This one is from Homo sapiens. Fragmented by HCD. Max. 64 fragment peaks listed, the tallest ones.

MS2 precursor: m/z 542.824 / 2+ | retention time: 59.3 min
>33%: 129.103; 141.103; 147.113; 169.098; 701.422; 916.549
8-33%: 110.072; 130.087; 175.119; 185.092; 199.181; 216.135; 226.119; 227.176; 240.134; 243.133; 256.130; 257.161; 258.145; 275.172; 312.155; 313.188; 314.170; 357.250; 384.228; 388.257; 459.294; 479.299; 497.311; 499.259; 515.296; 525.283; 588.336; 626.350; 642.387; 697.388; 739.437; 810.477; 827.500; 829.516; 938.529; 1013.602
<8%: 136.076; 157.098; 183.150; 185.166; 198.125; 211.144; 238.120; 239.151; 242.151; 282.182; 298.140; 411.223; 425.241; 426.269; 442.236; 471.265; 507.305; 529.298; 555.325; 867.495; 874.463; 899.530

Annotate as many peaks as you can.
129.103 [y1-H2O+], 130.087 [y1-NH3+], 141.103 [a2+], 147.113 [y1+], 157.098 [int PS-CO], 169.098 [b2+], 185.092 [int PS], 198.125 [int SK-H2O], 216.135 [int SK], 238.120 [b3-H2O+], 242.151 [int LQ], 243.133 [int LE], 256.130 [b3+], 257.161 [y2-H2O+], 258.145 [y2-NH3+], 275.172 [y2+], 313.188 [int PSK], 314.170 [int LEA], 384.228 [b4+], 388.257 [y3+], 426.269 [int PSKL], 459.294 [y4+], 479.299 [b5-H2O+], 497.311 [b5+], 507.305 [y9++], 588.336 [y5+], 626.350 [b6+], 697.388 [b7+], 701.422 [y6+], 810.477 [b8+], 829.516 [y7+], 899.530 [y8-NH3+], 916.549 [y8+], 938.529 [b9+], 1013.602 [y9+]

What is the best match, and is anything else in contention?
APSKLEALQK
Assignment confidence: 99%
Next best: nothing close

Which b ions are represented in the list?
b2, b3, b4, b5, b6, b7, b8 and b9.